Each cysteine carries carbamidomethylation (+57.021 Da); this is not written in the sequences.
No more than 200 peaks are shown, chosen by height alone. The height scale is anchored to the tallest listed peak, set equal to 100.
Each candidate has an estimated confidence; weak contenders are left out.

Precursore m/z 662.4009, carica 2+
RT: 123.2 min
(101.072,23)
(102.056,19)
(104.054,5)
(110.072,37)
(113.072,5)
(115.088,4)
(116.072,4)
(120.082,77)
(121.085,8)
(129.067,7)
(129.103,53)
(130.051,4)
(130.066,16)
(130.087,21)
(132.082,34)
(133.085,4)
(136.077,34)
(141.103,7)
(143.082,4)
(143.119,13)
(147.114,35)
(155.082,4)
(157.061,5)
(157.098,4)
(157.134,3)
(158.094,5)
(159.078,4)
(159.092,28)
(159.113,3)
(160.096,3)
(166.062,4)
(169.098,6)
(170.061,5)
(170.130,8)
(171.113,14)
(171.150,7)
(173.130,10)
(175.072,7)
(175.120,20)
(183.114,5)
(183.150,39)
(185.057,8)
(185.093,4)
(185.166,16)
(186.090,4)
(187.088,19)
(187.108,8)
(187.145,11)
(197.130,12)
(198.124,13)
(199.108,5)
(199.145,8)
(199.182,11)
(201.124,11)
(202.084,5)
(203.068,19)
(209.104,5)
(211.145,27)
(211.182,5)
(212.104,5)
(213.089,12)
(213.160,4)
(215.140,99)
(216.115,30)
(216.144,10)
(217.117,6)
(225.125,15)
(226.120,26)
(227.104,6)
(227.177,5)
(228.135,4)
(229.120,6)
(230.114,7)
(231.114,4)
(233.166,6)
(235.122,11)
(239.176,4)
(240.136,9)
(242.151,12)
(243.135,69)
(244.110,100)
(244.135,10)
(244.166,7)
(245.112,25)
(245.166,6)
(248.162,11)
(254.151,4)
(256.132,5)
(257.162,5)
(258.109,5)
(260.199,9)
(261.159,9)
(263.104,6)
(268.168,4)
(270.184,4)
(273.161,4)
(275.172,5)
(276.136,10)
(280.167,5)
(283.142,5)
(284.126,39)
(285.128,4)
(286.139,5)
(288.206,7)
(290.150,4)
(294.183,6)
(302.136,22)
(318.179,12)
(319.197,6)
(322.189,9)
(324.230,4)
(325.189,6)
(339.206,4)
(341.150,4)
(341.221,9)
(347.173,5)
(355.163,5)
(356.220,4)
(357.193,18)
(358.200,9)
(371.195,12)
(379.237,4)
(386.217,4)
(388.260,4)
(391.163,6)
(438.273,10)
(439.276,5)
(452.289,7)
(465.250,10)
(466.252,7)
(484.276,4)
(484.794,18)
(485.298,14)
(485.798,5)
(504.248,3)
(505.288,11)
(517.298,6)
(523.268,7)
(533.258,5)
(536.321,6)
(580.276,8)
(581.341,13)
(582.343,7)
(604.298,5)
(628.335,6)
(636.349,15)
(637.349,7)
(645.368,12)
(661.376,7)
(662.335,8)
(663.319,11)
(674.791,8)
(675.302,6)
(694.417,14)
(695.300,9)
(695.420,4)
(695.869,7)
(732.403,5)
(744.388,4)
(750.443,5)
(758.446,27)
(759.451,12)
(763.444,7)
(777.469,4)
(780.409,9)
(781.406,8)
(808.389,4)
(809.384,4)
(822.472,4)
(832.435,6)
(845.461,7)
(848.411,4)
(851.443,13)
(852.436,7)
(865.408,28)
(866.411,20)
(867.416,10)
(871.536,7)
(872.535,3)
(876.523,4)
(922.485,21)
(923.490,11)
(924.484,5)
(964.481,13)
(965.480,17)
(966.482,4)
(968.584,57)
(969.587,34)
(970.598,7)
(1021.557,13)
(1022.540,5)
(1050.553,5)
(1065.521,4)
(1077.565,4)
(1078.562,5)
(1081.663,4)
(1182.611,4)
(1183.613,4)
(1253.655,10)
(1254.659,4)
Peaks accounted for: 147.114 (y1) | 275.172 (y2) | 388.260 (y3) | 517.298 (y4) | 645.368 (y5) | 758.446 (y6) | 871.536 (y7) | 968.584 (y8) | 484.794 (y8++) | 1081.663 (y9) | 243.135 (b2) | 356.220 (b3) | 129.103 (y1-H2O) | 130.087 (y1-NH3) | 257.162 (y2-H2O) | 628.335 (y5-NH3) | 225.125 (b2-H2O) | 102.056 (a1) | 215.140 (a2) | 324.230 (int IIP) | 371.195 (int LQE) | 452.289 (int PILQ) | 484.276 (int ILQE) | 694.417 (int PILQEI) | 101.072 (imm(Q)) | 216.144 (a2 13C) | 485.298 (y8++ 13C) | 485.798 (y8++ 13C2) | 695.420 (int PILQEI 13C) | 759.451 (y6 13C) | 872.535 (y7 13C) | 969.587 (y8 13C) | 970.598 (y8 13C2)
Top hit: EIIPILQEIQK
Match confidence: 95%
Chemical formula: C61H106N14O18 | Bonds covered: 9 of 10 | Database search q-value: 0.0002 | Protein: Presequence protease, mitochondrial (CYM1, Q5A301) | Location: 776-786 | Species: Candida albicans | Measured neutral mass: 1322.787 Da
Likely co-fragmented peptide: GWLVGIDDFGNK, 2+, precursor 660.84. Ions: 244.110 (b2) | 261.159 (y2) | 318.179 (y3) | 357.193 (b3) | 465.250 (y4) | 580.276 (y5) | 695.300 (y6) | 808.389 (y7) | 865.408 (y8) | 964.481 (y9) | 1077.565 (y10)

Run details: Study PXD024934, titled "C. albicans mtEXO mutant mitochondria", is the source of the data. The biological material was derived from Candida albicans. Digestion: trypsin. Note that the data were acquired on LTQ Orbitrap Elite with HCD fragmentation.